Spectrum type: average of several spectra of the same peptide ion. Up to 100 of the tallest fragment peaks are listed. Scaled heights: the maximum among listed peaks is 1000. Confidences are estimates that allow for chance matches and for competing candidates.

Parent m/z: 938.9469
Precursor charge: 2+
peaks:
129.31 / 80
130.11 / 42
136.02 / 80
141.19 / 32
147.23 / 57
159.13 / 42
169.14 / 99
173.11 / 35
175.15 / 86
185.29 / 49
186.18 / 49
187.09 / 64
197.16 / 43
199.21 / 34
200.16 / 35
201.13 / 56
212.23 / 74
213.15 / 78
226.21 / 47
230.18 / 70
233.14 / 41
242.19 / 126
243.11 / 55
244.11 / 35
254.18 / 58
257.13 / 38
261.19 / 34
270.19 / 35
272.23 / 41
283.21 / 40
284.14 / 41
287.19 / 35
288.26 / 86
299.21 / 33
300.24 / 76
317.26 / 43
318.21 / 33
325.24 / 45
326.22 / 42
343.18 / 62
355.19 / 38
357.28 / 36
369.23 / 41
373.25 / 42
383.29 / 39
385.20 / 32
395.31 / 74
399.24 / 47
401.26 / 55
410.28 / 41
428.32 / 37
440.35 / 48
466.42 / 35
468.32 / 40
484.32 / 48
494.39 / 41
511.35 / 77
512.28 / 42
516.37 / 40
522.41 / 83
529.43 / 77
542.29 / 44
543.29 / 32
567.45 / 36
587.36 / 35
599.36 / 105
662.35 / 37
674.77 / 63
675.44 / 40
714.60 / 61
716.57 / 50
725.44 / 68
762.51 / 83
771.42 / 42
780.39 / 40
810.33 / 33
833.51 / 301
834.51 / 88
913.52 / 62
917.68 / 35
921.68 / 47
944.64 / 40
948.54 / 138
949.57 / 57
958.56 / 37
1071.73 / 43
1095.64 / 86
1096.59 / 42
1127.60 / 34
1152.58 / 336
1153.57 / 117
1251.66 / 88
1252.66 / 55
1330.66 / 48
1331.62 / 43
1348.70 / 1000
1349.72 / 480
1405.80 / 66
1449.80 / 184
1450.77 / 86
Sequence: ADLQTPVGFDAYGFGYR - 99%
Modified residues: none; Matched intensity: 55%; Backbone bonds with an ion: 14 of 16; Stretches of unproven order: A1-D2, G15-Y16
Marked peaks: [(159.13, "a2"), (169.14, "b2-18"), (175.15, "y1"), (187.09, "b2"), (272.23, "a3"), (300.24, "b3"), (395.31, "y3"), (410.28, "b4-18"), (428.32, "b4"), (511.35, "b5-18"), (529.43, "b5"), (542.29, "y4"), (599.36, "y5"), (725.44, "b7"), (762.51, "y6"), (833.51, "y7"), (834.51, "y7 iso1"), (948.54, "y8"), (949.57, "y8 iso1"), (1095.64, "y9"), (1096.59, "y9 iso1"), (1152.58, "y10"), (1153.57, "y10 iso1"), (1251.66, "y11"), (1252.66, "y11 iso1"), (1330.66, "y12-18"), (1348.70, "y12"), (1349.72, "y12 iso1"), (1449.80, "y13"), (1450.77, "y13 iso1")]

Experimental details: Sample from Zea mays. Fragmentation type: HCD. Low-resolution MS/MS; allow 0.5 m/z on fragment masses.